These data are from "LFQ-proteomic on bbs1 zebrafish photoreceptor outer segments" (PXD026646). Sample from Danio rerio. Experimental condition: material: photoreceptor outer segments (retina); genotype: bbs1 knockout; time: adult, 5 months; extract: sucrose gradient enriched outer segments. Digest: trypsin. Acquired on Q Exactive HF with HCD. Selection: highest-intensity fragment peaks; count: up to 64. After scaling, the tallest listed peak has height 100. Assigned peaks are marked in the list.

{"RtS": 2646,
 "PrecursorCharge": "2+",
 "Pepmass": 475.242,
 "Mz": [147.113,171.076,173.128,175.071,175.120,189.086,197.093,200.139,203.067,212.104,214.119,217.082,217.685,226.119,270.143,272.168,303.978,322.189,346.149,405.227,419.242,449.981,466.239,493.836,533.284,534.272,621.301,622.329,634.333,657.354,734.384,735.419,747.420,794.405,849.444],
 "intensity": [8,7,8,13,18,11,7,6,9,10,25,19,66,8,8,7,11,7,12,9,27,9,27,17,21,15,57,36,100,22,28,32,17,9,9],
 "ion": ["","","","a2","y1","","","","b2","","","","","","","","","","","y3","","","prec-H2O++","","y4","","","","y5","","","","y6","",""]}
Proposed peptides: {"DSITQMVR": "secure, 98%"}
Modifications: none
Calculated mass: 948.4699 Da
Cleavages seen: 5 of 7
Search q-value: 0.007
From protein: Transketolase (tkta, E7F8S4)
Location: 611-618
Residues the ladder does not order: D1-S2, M6-V7